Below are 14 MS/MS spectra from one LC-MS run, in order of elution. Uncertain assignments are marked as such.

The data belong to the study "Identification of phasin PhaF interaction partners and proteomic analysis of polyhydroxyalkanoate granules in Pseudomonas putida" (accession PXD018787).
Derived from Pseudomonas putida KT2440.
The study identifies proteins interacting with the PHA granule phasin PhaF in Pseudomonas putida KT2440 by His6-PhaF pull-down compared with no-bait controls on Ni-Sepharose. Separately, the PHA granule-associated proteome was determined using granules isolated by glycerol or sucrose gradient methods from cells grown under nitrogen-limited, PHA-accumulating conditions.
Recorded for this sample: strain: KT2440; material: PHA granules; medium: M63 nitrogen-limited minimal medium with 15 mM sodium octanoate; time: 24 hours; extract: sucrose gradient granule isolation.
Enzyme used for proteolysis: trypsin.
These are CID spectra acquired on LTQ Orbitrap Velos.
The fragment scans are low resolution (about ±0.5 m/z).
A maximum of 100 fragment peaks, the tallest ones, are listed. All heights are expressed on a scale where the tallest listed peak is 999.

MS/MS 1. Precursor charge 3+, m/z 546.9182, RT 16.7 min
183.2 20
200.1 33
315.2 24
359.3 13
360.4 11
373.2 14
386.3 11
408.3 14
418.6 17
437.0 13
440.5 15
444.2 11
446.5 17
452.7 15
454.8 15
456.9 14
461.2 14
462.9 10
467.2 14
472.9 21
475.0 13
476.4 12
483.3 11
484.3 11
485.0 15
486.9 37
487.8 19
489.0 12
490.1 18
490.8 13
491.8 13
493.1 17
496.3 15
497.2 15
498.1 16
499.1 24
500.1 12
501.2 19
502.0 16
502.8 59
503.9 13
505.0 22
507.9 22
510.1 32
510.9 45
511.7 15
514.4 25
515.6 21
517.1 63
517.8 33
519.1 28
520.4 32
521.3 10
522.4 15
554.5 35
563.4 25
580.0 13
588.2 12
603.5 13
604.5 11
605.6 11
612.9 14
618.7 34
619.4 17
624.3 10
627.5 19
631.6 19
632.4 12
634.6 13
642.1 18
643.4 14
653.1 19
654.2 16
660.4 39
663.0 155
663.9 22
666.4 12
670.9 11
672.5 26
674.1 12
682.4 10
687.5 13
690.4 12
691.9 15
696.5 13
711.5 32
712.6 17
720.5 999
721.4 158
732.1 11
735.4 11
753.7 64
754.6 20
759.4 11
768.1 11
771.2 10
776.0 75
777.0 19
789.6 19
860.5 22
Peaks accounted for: -
Proposed sequence: no reliable match

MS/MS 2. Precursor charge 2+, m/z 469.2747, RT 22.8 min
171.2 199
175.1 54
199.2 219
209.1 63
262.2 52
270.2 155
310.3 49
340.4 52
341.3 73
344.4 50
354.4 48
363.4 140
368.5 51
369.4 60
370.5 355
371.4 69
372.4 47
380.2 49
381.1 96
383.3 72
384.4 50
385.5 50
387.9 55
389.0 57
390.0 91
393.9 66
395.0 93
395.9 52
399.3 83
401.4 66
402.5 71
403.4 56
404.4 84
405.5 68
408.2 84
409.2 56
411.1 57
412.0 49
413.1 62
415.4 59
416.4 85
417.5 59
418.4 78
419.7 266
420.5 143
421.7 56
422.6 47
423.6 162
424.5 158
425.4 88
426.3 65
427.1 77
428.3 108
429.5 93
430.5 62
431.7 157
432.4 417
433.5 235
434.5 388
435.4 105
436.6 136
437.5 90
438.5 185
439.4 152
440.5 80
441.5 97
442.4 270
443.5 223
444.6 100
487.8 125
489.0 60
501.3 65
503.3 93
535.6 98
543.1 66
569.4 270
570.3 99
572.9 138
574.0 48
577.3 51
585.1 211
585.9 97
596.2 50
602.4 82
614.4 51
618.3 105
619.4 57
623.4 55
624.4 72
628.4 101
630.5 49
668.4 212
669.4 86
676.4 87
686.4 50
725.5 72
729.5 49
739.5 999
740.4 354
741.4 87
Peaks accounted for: 262.2 = y(2) +DK | 569.4 = y(4) +LH[+57.0215] | 668.4 = y(5) +V | 739.5 = y(6) +A | 370.5 = y(6)^2 | 199.2 = b(2) +VV | 270.2 = b(3) +A | 676.4 = b(6) +VLH[+57.0215] | 171.2 = a(2) | 570.3 = y(4) 13C | 669.4 = y(5) 13C | 740.4 = y(6) 13C
Proposed sequence: VVAVLH[+57.0215]DK
Assignment confidence: weak, 40%
Could also be: VVAVLHD[+57.0215]K - very weak, 25%; another sequence or form - very weak, 35%
These differ only in where the modification sits.

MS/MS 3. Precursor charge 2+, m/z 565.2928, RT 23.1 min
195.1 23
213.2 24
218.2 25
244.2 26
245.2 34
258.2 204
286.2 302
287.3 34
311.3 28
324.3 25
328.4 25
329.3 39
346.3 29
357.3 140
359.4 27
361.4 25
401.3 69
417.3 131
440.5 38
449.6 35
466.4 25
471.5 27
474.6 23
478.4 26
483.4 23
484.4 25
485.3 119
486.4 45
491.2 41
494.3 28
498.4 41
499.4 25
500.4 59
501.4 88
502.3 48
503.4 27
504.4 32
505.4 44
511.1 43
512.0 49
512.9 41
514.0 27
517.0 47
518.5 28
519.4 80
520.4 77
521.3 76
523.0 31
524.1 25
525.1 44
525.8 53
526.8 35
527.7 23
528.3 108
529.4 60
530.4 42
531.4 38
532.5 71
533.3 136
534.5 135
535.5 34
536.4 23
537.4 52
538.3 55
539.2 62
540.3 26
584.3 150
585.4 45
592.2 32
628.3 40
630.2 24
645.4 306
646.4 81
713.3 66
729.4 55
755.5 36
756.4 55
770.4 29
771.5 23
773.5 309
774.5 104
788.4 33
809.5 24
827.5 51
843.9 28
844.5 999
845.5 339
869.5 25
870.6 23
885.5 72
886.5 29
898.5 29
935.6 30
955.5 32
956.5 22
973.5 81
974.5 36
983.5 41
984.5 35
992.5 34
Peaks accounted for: 218.2 = y(2) +AK | 346.3 = y(3) +Q | 417.3 = y(4) +A | 645.4 = y(6) +VE | 773.5 = y(7) +Q | 844.5 = y(8) +A | 973.5 = y(9) +E | 286.2 = b(2) +[+57.0215]-VE | 357.3 = b(3) +A | 485.3 = b(4) +Q | 584.3 = b(5) +V | 713.3 = b(6) +E | 983.5 = b(9) +AQA | 528.3 = y(5)-18 | 628.3 = y(6)-17 | 827.5 = y(8)-17 | 258.2 = a(2) | 486.4 = b(4) 13C | 585.4 = b(5) 13C | 646.4 = y(6) 13C | 774.5 = y(7) 13C | 845.5 = y(8) 13C | 974.5 = y(9) 13C
Proposed sequence: [+57.0215]-VEAQVEAQAK
Assignment confidence: strong, 90%
Could also be: none
Precursor mass error: -5.7 ppm; Share of listed intensity explained: 55%

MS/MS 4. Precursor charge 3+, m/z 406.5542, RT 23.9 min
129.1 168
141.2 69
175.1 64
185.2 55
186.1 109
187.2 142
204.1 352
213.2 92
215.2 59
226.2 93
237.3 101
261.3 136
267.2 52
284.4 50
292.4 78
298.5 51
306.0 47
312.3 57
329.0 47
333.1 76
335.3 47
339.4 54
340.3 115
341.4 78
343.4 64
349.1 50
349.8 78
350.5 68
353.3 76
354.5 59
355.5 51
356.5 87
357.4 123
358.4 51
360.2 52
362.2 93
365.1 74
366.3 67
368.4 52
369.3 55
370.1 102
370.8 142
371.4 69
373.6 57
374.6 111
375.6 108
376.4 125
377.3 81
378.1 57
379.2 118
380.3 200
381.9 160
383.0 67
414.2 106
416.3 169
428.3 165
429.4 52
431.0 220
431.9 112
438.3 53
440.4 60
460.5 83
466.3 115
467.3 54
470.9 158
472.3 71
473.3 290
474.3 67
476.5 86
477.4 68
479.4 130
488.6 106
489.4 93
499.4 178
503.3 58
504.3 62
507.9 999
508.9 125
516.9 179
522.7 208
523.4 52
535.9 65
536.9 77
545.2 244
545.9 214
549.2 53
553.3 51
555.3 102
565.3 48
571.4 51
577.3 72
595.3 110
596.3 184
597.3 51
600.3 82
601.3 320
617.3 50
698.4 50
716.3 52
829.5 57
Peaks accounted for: 204.1 = y(2) +GK | 473.3 = y(4) +PD[+57.0215] | 237.3 = y(4)^2 | 601.3 = y(5) +K | 698.4 = y(6) +P | 545.2 = y(9)^2 +IDY | 357.4 = b(3) +KID | 617.3 = b(5) +YP | 507.9 = b(8)^2 +KPD[+57.0215] | 129.1 = y(1)-18 | 186.1 = y(2)-18 | 187.2 = y(2)-17 | 474.3 = y(4) 13C
Proposed sequence: KIDYPKPD[+57.0215]GK
Assignment confidence: moderate, 65%
Could also be: KIDYPKPDGK[+57.0215] - very weak, 10%; another sequence or form - very weak, 25%
These differ only in where the modification sits.

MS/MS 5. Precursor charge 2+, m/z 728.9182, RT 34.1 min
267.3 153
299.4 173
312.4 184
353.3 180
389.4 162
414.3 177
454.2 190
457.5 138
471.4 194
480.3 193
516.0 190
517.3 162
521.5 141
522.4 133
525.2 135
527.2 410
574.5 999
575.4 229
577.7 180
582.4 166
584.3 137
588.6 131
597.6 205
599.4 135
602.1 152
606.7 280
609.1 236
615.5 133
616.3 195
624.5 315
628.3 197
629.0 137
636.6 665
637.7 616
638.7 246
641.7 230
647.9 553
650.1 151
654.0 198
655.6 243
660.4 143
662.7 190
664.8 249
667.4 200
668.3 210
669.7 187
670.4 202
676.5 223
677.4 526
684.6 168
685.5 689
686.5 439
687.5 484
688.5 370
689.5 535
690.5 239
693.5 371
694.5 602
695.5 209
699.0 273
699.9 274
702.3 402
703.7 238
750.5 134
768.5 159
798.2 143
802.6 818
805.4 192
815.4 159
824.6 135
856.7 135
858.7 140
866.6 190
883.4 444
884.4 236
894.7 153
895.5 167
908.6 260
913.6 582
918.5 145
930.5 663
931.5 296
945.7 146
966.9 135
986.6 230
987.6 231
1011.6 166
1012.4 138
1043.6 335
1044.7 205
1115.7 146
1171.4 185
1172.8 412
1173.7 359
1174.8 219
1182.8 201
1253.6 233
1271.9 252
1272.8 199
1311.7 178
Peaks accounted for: 574.5 = y(4) | 689.5 = y(5) +D | 802.6 = y(6) +L | 930.5 = y(7) +Q | 1043.6 = y(8) +I | 1172.8 = y(9) +E | 1271.9 = y(10) +V | 636.6 = y(10)^2 | 414.3 = b(4) | 527.2 = b(5) +I | 768.5 = b(7) +QL | 883.4 = b(8) +D | 1011.6 = b(9) +K | 267.3 = b(3)-18 | 750.5 = b(7)-18 | 866.6 = b(8)-17 | 575.4 = y(4) 13C | 690.5 = y(5) 13C | 884.4 = b(8) 13C | 931.5 = y(7) 13C | 1044.7 = y(8) 13C | 1173.7 = y(9) 13C | 1272.8 = y(10) 13C
Proposed sequence: GKVEIQLDKIE[+57.0215]K
Assignment confidence: weak, 40%
Could also be: GKVEIQLDK[+57.0215]IEK - very weak, 15%; GKVEIQLDKIEK[+57.0215] - very weak, 15%; another sequence or form - very weak, 30%
These differ only in where the modification sits.

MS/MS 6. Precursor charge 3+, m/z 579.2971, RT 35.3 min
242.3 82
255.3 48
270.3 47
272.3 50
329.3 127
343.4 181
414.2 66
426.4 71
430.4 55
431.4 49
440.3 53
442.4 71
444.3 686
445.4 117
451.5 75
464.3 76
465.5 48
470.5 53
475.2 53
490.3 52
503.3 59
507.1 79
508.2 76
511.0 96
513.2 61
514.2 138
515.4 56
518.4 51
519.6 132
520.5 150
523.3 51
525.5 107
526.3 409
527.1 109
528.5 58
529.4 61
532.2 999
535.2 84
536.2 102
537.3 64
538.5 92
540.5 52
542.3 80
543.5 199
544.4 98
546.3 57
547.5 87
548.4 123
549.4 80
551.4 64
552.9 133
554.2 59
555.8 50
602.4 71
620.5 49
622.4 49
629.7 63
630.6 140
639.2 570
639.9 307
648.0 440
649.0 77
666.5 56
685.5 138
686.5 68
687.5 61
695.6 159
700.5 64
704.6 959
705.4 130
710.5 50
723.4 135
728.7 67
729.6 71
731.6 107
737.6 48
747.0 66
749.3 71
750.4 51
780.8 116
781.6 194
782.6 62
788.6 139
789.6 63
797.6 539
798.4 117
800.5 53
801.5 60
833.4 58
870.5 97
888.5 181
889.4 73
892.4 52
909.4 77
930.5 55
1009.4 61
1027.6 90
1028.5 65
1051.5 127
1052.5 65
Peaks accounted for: 444.3 = y(4) | 685.5 = y(6) +LK | 343.4 = y(6)^2 | 800.5 = y(7) +D | 648.0 = y(11)^2 | 704.6 = y(12)^2 +L | 797.6 = y(13)^2 +W | 532.2 = y(13)^3 | 329.3 = b(3) +AAW | 1051.5 = b(9) | 526.3 = b(9)^2 | 781.6 = b(14)^2 | 511.0 = y(9)-18^2 | 788.6 = y(13)-18^2 | 695.6 = b(12)^2 or y(12)-18^2 | 445.4 = y(4) 13C | 686.5 = y(6) 13C | 1052.5 = b(9) 13C
Proposed sequence: AAWLQQHTDLKPGDR
Assignment confidence: very strong, 99%
Could also be: none
Precursor mass error: -6.2 ppm; Share of listed intensity explained: 44%

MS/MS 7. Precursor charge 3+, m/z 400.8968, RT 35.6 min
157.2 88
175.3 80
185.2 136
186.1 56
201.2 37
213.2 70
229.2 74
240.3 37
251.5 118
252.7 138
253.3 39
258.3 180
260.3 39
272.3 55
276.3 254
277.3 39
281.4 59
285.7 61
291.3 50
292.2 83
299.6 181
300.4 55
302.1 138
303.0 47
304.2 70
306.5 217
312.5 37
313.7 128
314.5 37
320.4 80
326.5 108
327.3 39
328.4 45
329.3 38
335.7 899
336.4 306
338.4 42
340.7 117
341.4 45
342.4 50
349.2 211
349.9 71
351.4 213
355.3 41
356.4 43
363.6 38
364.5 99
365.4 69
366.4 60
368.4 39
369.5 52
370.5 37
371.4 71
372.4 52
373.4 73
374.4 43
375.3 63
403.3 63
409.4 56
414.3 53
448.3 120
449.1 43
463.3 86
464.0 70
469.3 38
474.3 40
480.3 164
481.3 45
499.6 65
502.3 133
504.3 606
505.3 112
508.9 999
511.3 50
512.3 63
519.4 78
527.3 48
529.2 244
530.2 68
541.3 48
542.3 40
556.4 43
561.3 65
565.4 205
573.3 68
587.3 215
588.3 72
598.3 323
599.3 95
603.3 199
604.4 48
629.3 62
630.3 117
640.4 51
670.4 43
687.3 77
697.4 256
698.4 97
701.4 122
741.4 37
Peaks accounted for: 276.3 = y(2) +EK | 504.3 = y(4) +LD | 252.7 = y(4)^2 | 603.3 = y(5) +V | 302.1 = y(5)^2 | 508.9 = y(8)^2 +KVE[+57.0215] | 565.4 = y(9)^2 +L | 185.2 = b(2) +AL | 598.3 = b(5) +KVE[+57.0215] | 299.6 = b(5)^2 | 697.4 = b(6) +V | 349.2 = b(6)^2 | 463.3 = b(8)^2 +LD | 157.2 = b(3)^2 or a(2) | 505.3 = y(4) 13C | 599.3 = b(5) 13C | 604.4 = y(5) 13C | 698.4 = b(6) 13C
Proposed sequence: ALKVE[+57.0215]VLDEK
Assignment confidence: weak, 40%
Could also be: ALK[+57.0215]VEVLDEK - very weak, 30%; another sequence or form - very weak, 30%
These differ only in where the modification sits.

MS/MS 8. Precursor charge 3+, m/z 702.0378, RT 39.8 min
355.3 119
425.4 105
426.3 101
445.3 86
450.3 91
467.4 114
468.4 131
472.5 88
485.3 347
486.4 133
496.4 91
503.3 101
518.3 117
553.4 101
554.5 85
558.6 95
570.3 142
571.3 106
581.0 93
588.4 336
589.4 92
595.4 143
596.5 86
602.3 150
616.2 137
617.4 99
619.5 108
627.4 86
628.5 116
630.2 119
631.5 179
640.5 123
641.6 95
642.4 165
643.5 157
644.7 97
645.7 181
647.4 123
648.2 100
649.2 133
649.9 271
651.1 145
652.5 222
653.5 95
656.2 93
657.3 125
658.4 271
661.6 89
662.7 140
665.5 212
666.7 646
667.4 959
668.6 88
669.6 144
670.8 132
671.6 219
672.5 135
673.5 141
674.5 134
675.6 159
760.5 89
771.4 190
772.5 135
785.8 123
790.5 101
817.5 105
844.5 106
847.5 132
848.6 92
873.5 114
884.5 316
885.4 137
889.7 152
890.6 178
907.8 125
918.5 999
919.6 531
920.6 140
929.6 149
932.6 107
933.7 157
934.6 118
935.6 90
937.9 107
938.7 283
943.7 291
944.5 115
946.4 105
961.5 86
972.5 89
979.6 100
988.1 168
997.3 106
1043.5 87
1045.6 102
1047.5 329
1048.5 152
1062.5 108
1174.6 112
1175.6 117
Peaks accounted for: 642.4 = y(6) | 771.4 = y(7) +E | 884.5 = y(8) +I | 938.7 = y(17)^2 | 988.1 = y(18)^2 +V | 503.3 = b(9)^2 | 666.7 = b(12)^2 +TLI | 943.7 = b(17)^2 | 885.4 = y(8) 13C
Proposed sequence: KVYNQSLTATLIETHGEAK as its M+1 isotope
Assignment confidence: moderate, 75%
Could also be: another sequence or form - very weak, 25%

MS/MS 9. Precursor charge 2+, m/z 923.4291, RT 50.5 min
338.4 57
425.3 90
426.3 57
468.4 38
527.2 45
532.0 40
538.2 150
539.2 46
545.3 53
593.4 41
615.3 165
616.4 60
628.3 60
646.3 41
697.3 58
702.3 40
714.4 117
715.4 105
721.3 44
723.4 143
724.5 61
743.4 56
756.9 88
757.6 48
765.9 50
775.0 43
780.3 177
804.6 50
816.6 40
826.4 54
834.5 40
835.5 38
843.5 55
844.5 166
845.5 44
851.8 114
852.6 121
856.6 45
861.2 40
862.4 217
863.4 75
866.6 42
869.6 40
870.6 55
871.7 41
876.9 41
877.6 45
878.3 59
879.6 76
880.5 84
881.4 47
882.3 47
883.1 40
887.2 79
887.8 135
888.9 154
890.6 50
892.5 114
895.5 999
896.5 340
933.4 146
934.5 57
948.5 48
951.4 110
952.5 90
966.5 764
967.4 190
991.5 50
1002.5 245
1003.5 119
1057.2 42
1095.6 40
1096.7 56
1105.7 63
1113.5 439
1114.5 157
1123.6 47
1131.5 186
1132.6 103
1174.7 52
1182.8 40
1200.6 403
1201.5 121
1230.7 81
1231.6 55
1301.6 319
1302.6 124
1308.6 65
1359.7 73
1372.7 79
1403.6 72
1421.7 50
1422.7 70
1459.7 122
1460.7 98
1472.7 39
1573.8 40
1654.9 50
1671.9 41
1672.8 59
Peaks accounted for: 425.3 = y(3) +SYR | 538.2 = y(4) +L | 723.4 = y(6) +GQ | 780.3 = y(7) +G | 895.5 = y(8) +N[+0.9840] | 966.5 = y(9) +A | 1113.5 = y(10) +F | 1200.6 = y(11) +S | 1301.6 = y(12) +T | 1372.7 = y(13) +A | 1459.7 = y(14) +S | 765.9 = y(15)^2 +A | 545.3 = b(6) | 646.3 = b(7) +T | 880.5 = b(9) +SF | 951.4 = b(10) +A | 1123.6 = b(12) +N[+0.9840]G | 1308.6 = b(14) +GQ | 1421.7 = b(15) +L | 1671.9 = b(17) +SY | 878.3 = y(8)-17 | 948.5 = y(9)-18 | 756.9 = y(15)-18^2 | 527.2 = b(6)-18 | 628.3 = b(7)-18 | 862.4 = b(9)-18 | 933.4 = b(10)-18 | 1403.6 = b(15)-18 | 539.2 = y(4) 13C | 724.5 = y(6) 13C | 863.4 = b(9)-18 13C | 881.4 = b(9) 13C | 896.5 = y(8) 13C | 934.5 = b(10)-18 13C | 967.4 = y(9) 13C | 1114.5 = y(10) 13C | 1201.5 = y(11) 13C | 1302.6 = y(12) 13C | 1460.7 = y(14) 13C
Proposed sequence: DSLASATSFAN[+0.9840]GGQLSYR
Assignment confidence: very strong, 99%
Could also be: none
Precursor mass error: -5.6 ppm; Share of listed intensity explained: 59%

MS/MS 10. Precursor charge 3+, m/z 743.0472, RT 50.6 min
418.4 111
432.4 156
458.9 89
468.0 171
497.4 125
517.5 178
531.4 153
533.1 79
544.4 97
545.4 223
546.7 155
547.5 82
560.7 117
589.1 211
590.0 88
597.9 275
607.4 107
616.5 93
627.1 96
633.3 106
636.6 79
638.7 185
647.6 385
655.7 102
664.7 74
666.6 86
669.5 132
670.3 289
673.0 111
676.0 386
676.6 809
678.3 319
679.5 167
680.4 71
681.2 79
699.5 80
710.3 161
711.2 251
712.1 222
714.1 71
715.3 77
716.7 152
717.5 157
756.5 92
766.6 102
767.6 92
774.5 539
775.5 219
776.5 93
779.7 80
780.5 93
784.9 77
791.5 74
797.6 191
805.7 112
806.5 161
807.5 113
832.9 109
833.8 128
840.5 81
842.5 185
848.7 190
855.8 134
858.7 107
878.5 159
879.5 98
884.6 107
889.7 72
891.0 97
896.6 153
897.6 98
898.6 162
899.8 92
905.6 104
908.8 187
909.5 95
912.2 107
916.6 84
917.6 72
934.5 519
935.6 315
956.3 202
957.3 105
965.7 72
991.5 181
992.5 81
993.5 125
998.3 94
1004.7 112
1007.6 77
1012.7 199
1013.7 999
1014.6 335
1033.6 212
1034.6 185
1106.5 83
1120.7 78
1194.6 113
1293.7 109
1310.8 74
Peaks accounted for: 432.4 = y(3) +D[+57.0215]LK | 545.4 = y(4) +I | 616.5 = y(5) +A | 717.5 = y(6) +T | 774.5 = y(7) +G | 934.5 = y(8) +C[+57.0215] | 1033.6 = y(9) +V | 908.8 = y(16)^2 | 1013.7 = y(18)^2 +PL | 676.0 = y(18)^3 | 714.1 = y(19)^3 +N | 669.5 = b(6) | 766.6 = b(7) +P | 1194.6 = b(11) | 597.9 = b(11)^2 | 1293.7 = b(12) +V | 647.6 = b(12)^2 | 806.5 = b(15)^2 +C[+57.0215]GT | 898.6 = b(17)^2 +AI | 889.7 = b(17)-18^2 | 775.5 = y(7) 13C | 935.6 = y(8) 13C
Proposed sequence: SNPLTRPDALEVC[+57.0215]GTAID[+57.0215]LK
Assignment confidence: weak, 55%
Could also be: SNPLTRPDALEVC[+57.0215]GTAIDLK[+57.0215] - very weak, 15%; another sequence or form - very weak, 30%
These differ only in where the modification sits.

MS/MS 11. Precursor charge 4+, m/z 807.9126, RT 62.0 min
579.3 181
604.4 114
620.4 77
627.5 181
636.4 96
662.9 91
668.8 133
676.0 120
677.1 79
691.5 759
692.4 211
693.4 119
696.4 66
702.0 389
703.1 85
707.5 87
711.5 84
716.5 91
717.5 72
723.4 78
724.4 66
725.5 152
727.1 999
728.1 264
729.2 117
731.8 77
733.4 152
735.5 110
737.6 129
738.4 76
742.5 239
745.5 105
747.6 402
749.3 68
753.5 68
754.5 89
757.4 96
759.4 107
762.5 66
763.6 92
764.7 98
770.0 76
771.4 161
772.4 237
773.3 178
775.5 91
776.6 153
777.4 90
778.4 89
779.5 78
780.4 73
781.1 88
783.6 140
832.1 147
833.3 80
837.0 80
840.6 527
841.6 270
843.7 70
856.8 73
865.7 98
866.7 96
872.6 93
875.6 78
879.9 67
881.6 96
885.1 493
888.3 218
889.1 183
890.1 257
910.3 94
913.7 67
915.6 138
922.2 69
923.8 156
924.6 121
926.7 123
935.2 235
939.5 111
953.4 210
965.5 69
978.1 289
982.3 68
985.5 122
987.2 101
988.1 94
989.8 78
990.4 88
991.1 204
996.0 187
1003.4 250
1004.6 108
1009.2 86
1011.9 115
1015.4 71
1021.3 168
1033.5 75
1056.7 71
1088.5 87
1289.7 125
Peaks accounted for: 604.4 = y(5) | 691.5 = y(13)^2 | 727.1 = y(14)^2 +A | 783.6 = y(15)^2 +L | 840.6 = y(16)^2 +N | 890.1 = y(17)^2 +V | 939.5 = y(18)^2 +V | 676.0 = b(12)^2 | 725.5 = b(13)^2 +V | 1033.5 = b(9)-18
Proposed sequence: LEQLEADDHLDAVVNLAGAPIADRPWTAAR as its M+1 isotope
Assignment confidence: very strong, 98%
Could also be: none
Share of listed intensity explained: 22%

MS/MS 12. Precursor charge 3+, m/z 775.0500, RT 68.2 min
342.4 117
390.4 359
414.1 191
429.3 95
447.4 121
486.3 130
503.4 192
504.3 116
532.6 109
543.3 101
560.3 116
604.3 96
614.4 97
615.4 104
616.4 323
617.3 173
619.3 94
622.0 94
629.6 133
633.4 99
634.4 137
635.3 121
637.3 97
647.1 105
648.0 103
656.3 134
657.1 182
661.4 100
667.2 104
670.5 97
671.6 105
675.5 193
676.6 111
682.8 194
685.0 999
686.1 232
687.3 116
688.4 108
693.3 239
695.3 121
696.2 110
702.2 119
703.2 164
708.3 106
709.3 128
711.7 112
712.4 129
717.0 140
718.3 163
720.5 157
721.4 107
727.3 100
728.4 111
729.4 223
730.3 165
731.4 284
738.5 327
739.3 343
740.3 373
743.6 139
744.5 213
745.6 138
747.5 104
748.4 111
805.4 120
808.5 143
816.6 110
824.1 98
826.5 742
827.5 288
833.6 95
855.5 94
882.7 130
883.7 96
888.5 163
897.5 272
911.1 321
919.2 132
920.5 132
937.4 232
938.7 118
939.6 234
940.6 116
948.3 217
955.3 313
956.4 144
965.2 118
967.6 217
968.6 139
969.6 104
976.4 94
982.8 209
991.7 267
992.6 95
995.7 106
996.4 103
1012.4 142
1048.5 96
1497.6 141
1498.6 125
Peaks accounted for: 390.4 = y(4) | 503.4 = y(5) +I | 616.4 = y(6) +I | 729.4 = y(7) +I | 826.5 = y(8) +P | 685.0 = y(13)^2 | 897.5 = y(16)^2 +YDF | 991.7 = y(18)^2 +ST | 429.3 = b(4) | 693.3 = b(6) +TY | 808.5 = b(7) +D | 955.3 = b(8) +F | 1497.6 = b(13) | 911.1 = b(16)^2 +PII | 967.6 = b(17)^2 +I | 486.3 = y(5)-17 | 740.3 = b(13)-18^2 | 617.3 = y(6) 13C | 827.5 = y(8) 13C | 956.4 = b(8) 13C | 1498.6 = b(13) 13C
Proposed sequence: DLLSTYDFPGDD[+57.0215]TPIIIGSAR
Assignment confidence: very weak, 35%
Could also be: DLLSTYDFPGD[+57.0215]DTPIIIGSAR - very weak, 35%; another sequence or form - very weak, 30%
These differ only in where the modification sits.

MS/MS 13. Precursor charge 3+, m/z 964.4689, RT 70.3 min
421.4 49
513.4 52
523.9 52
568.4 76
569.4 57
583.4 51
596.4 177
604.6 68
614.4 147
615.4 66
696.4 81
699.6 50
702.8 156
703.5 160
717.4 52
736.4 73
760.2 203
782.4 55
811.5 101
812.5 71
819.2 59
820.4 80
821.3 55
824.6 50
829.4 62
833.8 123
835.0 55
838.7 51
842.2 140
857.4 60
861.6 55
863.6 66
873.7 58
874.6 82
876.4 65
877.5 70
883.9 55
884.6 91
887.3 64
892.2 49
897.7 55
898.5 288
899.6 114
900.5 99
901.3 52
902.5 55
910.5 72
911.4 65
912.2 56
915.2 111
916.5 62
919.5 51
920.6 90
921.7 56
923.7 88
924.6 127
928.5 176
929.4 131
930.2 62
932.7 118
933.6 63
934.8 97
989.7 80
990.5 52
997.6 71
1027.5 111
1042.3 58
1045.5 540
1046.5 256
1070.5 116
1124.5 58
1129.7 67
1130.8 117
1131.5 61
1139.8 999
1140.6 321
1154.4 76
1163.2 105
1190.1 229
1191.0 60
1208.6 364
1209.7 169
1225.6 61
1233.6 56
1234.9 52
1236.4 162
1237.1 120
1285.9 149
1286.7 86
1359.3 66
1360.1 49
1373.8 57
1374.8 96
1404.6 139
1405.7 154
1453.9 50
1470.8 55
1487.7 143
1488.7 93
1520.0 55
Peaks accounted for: 421.4 = y(3) +VFR | 568.4 = y(4) +F | 696.4 = y(5) +Q | 898.5 = y(7) +SD | 1045.5 = y(8) +F | 1208.6 = y(9) +Y | 1404.6 = y(11) +PV | 702.8 = y(11)^2 | 877.5 = y(14)^2 +SFN[+0.9840] | 1139.8 = y(19)^2 | 1190.1 = y(20)^2 +T | 513.4 = b(5) | 614.4 = b(6) +T | 1487.7 = b(14) | 997.6 = b(18)^2 | 1236.4 = b(22)^2 | 1285.9 = b(23)^2 +V | 1359.3 = b(24)^2 +F | 1130.8 = y(19)-18^2 | 596.4 = b(6)-18 | 811.5 = y(6) or a(8) | 615.4 = b(6) 13C | 899.6 = y(7) 13C | 1046.5 = y(8) 13C | 1209.7 = y(9) 13C | 1488.7 = b(14) 13C
Proposed sequence: LVTQATPQQNGSFN[+0.9840]PVYFSDQFVFR
Assignment confidence: moderate, 70%
Could also be: LVTQATPQQN[+0.9840]GSFNPVYFSDQFVFR - very weak, 25%
These differ only in where the modification sits.

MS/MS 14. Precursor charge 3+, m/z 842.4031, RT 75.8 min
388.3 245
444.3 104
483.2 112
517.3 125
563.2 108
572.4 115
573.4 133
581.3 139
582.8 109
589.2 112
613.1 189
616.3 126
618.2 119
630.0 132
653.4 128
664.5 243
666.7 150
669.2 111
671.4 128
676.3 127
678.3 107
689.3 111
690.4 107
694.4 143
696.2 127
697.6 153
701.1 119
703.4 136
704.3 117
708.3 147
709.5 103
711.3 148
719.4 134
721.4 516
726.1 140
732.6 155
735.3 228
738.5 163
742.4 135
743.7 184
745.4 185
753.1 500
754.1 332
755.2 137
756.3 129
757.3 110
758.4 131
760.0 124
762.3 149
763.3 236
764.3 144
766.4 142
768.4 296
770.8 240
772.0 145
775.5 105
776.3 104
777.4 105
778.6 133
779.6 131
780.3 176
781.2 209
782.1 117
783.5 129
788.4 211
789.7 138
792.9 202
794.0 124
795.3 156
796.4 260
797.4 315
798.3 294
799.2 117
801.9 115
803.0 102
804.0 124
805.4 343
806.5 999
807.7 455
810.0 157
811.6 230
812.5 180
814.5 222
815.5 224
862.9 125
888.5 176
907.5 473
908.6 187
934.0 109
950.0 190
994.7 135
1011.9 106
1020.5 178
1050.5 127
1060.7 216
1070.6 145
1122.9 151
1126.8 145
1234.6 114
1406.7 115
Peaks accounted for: 388.3 = y(4) | 517.3 = y(5) +E | 664.5 = y(6) +F | 721.4 = y(7) +G | 907.5 = y(9) +AD | 1020.5 = y(10) +I | 738.5 = y(15)^2 | 616.3 = b(6) | 788.4 = b(8) +N[+0.9840]G | 1050.5 = b(10) +VY | 1406.7 = b(14) | 753.1 = b(15)^2 +V | 810.0 = b(16)^2 +I | 1126.8 = b(23)^2 | 1234.6 = y(12) or b(12) | 908.6 = y(9) 13C
Proposed sequence: EC[+57.0215]VGGIN[+0.9840]GVYALGDVIADGFEGGVR
Assignment confidence: strong, 95%
Could also be: none
Precursor mass error: -1.2 ppm; Share of listed intensity explained: 20%